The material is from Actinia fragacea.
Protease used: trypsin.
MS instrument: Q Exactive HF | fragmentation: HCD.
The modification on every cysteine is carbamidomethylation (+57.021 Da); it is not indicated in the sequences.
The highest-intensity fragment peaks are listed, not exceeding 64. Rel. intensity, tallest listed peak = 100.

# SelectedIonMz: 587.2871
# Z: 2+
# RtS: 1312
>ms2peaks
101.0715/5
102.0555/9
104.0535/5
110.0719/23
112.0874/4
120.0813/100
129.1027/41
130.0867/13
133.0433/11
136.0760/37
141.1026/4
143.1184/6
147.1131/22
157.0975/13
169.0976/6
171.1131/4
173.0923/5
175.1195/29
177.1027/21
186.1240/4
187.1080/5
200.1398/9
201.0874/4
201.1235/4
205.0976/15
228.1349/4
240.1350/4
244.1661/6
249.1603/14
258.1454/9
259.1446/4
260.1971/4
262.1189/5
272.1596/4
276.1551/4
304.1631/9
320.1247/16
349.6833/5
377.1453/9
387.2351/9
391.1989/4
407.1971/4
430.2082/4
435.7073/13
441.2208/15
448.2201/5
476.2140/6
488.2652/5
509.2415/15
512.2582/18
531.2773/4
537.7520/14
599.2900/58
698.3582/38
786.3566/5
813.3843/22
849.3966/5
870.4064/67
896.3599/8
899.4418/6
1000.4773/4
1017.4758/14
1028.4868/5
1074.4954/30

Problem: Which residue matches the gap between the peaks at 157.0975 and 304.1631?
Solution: Observed difference: 147.0656. Matching residue: phenylalanine (F). Residue mass: 147.0684.

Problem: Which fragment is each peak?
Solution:
y1 +R	175.1195
y3 +HE	441.2208
y4 +A	512.2582
y5 +S	599.2900
y6 +V	698.3582
y6++	349.6833
y7 +D	813.3843
y7++	407.1971
y9 +FG	1017.4758
y9++	509.2415
y10 +G	1074.4954
y10++	537.7520
b2 +VG	157.0975
b3 +F	304.1631
b5 +GD	476.2140
b9	870.4064
b9++	435.7073
a2	129.1027
a5	448.2201
int VS-H2O	169.0976
int GF-CO	177.1027
int VS	187.1080
int GF	205.0976
int VSA-H2O	240.1350
int VSA	258.1454
int GFG	262.1189
int FGD	320.1247
int GFGD	377.1453
imm E	102.0555
imm H	110.0719
imm R-NH3	112.0874
imm F	120.0813

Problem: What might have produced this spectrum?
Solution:
1. VGFGDVSAHER, 99%